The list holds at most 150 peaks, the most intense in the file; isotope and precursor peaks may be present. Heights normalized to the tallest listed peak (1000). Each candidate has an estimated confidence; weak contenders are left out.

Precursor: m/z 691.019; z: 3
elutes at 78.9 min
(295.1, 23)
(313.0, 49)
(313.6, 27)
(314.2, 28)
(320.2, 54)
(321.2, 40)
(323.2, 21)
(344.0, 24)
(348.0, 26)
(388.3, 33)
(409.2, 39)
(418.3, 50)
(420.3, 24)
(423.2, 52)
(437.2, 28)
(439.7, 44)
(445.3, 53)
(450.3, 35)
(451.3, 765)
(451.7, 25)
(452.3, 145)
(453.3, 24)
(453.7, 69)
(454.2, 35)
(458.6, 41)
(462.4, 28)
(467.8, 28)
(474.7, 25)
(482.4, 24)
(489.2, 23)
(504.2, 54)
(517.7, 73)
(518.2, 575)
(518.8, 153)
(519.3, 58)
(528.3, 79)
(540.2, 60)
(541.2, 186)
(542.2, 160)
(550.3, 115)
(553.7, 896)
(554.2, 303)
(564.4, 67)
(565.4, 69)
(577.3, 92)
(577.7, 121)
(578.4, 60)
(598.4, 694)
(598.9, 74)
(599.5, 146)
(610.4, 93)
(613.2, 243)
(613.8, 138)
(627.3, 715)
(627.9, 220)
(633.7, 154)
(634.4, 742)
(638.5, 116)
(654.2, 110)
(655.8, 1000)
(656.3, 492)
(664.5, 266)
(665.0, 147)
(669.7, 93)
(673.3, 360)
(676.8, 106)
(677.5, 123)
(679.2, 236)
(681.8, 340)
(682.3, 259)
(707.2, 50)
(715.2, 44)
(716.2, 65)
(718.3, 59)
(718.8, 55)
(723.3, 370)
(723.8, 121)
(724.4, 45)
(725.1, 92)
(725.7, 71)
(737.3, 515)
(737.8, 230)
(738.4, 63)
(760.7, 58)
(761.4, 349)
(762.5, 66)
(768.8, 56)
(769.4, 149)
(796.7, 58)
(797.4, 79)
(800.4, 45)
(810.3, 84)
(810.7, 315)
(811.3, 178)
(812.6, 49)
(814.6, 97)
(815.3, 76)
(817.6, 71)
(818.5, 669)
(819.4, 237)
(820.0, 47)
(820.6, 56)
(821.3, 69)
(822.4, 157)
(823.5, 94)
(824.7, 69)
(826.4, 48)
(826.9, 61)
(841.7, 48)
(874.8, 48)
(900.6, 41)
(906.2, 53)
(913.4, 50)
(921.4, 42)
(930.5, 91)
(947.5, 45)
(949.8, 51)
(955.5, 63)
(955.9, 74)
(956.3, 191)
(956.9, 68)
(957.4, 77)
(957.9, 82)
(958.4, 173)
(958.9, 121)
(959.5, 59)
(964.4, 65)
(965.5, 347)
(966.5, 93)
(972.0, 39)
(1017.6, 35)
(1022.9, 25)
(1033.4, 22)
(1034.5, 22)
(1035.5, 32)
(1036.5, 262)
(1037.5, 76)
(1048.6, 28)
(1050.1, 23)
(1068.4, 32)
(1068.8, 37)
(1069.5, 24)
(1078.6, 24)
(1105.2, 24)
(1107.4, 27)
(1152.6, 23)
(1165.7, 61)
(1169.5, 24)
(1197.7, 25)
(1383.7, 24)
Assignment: [+304.2071]-DDFSHEAFGYFK[+304.2071] 99%
Theoretical neutral mass: 2070.0344 Da
Explained intensity: 41%
Cleavages seen: 10 of 11
Species: Streptomyces formicae
Neutral mass: 2070.035 Da
Order not fixed by the main ion series: D2-F3
Explained peaks:
y1 451.3
y2 598.4
y3 761.4
y4 818.5
y5 965.5
y6 1036.5
y7 1165.7
y11++ 826.4
b3 682.3
b4 769.4
b6 1035.5
b6++ 518.2
b7++ 553.7
b8++ 627.3
b9++ 655.8
b10++ 737.3
b11++ 810.7
y3 isotope 762.5
y4 isotope 819.4
y5 isotope 966.5
y6 isotope 1037.5

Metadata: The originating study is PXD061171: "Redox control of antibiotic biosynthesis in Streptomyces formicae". The sample was prepared from Streptomyces formicae. Experimental condition: material: whole-cell biomass; medium: SFM agar; time: 5 days growth. Protein cleavage by trypsin. Precursors were fragmented using CID; instrument: Orbitrap Eclipse. Fragments were measured at unit resolution, so match them within 0.5 m/z.